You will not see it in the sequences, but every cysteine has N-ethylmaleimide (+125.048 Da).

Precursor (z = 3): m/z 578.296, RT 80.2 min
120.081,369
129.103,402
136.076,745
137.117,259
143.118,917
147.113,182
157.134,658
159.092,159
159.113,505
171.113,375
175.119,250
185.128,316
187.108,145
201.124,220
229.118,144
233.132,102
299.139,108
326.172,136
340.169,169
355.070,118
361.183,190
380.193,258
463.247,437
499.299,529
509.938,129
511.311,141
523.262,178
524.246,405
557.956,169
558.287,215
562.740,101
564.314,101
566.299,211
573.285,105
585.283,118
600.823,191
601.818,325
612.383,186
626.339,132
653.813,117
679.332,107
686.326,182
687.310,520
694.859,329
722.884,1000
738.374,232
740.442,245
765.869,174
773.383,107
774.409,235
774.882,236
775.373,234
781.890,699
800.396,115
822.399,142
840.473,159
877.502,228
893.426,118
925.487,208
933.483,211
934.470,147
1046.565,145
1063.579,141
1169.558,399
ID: GLSSWAYQTLDAHRK [high]
Modifications: none; Formula: C77H117N23O23; Calculated monoisotopic mass: 1731.8693 Da; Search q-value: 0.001; Observed mass: 1731.866 Da; Order not shown by the fragments: G1-L2, Y7-Q8, T9-L10, A12-R14
Assignments: 143.12 -> a2 | 136.08 -> imm Y | 781.89 -> y13++ | 129.10 -> y1-H2O | 171.11 -> b2 | 694.86 -> y11++ | 601.82 -> y10++ | 738.37 -> y12++ | 566.30 -> y9++ | 147.11 -> y1 | 840.47 -> y7 | 159.09 -> imm W | 511.31 -> y4 | 626.34 -> y5 | 773.38 -> y13-NH3++
Further peaks fit a co-eluting peptide: GSM[Oxidation]PFHWHQLPNLR, charge 3, m/z 579.29; its peaks: 175.12 -> y1 | 499.30 -> y4 | 612.38 -> y5 | 740.44 -> y6 | 877.50 -> y7 | 1063.58 -> y8

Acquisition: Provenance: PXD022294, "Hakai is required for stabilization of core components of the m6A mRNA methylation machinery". The sample was obtained from Drosophila melanogaster. The proteins were cleaved with trypsin. Instrument: Q Exactive Plus; fragmentation: HCD.